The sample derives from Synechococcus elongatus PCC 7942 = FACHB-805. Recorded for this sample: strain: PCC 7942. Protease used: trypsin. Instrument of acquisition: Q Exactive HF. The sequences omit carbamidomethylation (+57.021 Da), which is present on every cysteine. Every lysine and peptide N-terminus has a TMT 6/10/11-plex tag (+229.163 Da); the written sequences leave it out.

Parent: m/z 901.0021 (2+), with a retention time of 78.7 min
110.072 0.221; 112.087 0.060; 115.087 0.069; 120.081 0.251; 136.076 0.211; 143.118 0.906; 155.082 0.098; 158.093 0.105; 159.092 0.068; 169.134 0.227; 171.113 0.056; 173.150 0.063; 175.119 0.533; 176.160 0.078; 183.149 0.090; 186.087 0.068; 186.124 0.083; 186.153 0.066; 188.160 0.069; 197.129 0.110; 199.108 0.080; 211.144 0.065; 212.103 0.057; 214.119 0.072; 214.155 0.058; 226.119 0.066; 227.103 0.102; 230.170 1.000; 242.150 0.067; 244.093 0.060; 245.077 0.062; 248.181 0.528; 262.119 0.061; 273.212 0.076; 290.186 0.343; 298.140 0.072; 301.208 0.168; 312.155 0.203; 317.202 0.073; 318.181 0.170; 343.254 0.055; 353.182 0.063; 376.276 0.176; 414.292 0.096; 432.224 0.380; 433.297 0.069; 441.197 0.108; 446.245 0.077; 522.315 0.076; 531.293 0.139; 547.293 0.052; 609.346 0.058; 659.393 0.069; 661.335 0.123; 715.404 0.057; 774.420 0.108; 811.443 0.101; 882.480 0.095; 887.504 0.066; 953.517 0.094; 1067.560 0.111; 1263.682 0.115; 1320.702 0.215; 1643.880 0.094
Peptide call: STENILQAANELIR (0.90)
Mods: only the fixed ones | Molecular formula: C74[13C]4H134N21[15N]O26 | Monoisotopic mass: 1799.9944 Da | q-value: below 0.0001 | Stretches of unproven order: T2-E3, Q7-A8, A9-I13
Fragment matches: {"R-NH3 immonium": 112.087, "y1-NH3": 158.093, "y1": 175.119, "intact tag": 230.170, "b1": 317.202, "b3": 547.293, "b4": 661.335, "y6": 715.404, "b5": 774.420, "b6": 887.504}